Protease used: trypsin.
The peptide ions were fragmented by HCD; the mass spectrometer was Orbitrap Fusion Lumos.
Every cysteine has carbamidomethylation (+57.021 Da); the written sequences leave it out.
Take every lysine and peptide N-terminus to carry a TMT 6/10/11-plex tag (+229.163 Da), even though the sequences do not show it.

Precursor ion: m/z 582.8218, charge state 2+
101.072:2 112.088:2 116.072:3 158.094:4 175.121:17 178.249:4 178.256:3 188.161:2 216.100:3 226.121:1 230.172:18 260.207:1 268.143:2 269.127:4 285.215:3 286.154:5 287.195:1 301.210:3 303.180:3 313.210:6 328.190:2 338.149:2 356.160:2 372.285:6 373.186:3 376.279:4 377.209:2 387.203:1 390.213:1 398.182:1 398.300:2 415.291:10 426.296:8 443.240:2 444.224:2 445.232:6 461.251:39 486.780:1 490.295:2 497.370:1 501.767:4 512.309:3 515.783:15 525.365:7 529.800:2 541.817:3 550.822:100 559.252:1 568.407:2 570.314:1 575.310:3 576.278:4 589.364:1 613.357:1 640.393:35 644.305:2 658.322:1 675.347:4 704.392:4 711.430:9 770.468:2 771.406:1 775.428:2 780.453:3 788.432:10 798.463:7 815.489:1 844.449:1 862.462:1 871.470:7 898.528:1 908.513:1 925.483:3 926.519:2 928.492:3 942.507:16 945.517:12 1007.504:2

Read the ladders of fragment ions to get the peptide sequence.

A precursor at m/z 582.8218 with charge 2+ means a neutral mass of 1163.629 Da.

From a start of water plus a proton (19.018), the y ions read from the C-terminal end:
y1 175.121: +156.103 = R
y2 303.180: +128.059 = Q
y3 390.213: +87.033 = S
y4 461.251: +71.038 = A
y5 576.278: +115.027 = D
y6 675.347: +99.069 = V
y7 788.432: +113.085 = L/I
From the final y ion to the whole peptide (MH+): 376.20 = M(+15.99) with the terminal +229.16

From a start of one proton (1.007), the b ions read from the N-terminal end:
b1 377.209: +376.202 = M(+15.99) with the terminal +229.16
b2 490.295: +113.086 = L/I
b3 589.364: +99.069 = V
b4 704.392: +115.028 = D
b5 775.428: +71.036 = A
b6 862.462: +87.034 = S
Last b ion to whole peptide (MH+, less water): 284.16 = possibly Q + R

Spectrum assigned to M[Oxidation]LVDASQR (calc. 1163.617 Da). The masses do not tell L from I, so that choice is not read from the ladders.

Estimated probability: 99%
Interpreted peaks:
precursor-CH4SO++	550.822
y4+	461.251
b4-CH4SO+	640.393
whole tag	230.172
y1+	175.121
y7+	788.432
b5-CH4SO+	711.430
b2-CH4SO+	426.296
b6-CH4SO+	798.463
b3-CH4SO+	525.365
y2-NH3+	286.154
y6+	675.347
y1-NH3+	158.094
b4+	704.392
y5+	576.278
y2+	303.180
y3-NH3+	373.186
b1+	377.209
b7-CH4SO+	926.519
y4-H2O+	443.240
b5+	775.428
internal LVD	328.190
imm(Q)	101.072
b2+	490.295
imm(R-NH3)	112.088
y4-NH3+	444.224
y3+	390.213
y5-NH3+	559.252
b6+	862.462
y7-NH3+	771.406
y6-NH3+	658.322
b3+	589.364
b6-H2O+	844.449